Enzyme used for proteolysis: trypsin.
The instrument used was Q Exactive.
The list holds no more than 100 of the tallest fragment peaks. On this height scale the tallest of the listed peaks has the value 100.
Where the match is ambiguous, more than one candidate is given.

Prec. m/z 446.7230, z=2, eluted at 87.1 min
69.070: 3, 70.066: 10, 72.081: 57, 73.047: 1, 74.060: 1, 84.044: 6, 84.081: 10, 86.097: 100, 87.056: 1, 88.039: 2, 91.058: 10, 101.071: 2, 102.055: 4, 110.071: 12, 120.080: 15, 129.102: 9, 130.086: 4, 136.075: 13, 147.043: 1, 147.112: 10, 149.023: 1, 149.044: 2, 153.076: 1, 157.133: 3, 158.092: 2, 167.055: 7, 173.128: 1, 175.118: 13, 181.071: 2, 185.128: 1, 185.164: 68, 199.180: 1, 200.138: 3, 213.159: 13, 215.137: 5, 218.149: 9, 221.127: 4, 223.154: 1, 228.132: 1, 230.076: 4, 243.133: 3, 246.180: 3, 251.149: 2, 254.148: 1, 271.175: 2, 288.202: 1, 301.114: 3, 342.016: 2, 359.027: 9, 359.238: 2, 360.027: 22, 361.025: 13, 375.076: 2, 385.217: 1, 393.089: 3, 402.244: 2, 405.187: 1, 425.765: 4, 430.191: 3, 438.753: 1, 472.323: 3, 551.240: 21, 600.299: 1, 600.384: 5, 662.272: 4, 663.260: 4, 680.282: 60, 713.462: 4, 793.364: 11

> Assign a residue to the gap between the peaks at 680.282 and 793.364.
Taking the difference yields 113.082, in agreement with leucine or isoleucine (L/I), residue mass 113.084.

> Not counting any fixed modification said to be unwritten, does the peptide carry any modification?
Yes. What should be reported: methylthio (MMTS) blocking on C4.

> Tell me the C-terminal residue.
Arginine, symbol R.

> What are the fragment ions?
175.12: y1, 288.20: y2, 402.24: y3, 551.24: y4, 680.28: y5, 793.36: y6, 213.16: b2, 158.09: y1-17, 271.18: y2-17, 385.22: y3-17, 662.27: y5-18, 663.26: y5-17, 185.16: a2, 200.14: internal NI-28, 215.14: internal IE-28, 228.13: internal NI, 243.13: internal IE, 375.08: internal EC[+45.9877]N-18, 393.09: internal EC[+45.9877]N, 72.08: V immonium, 84.04: E-18 immonium, 86.10: L/I immonium, 87.06: N immonium, 102.06: E immonium

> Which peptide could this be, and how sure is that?
VIEC[+45.9877]NIR
ID confidence: very strong

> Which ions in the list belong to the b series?
b2.

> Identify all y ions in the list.
y1, y2, y3, y4, y5 and y6.

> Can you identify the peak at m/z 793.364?
You are looking at y6 at m/z 793.364, which corresponds to the last 6 residues (IECNIR), charge 1+.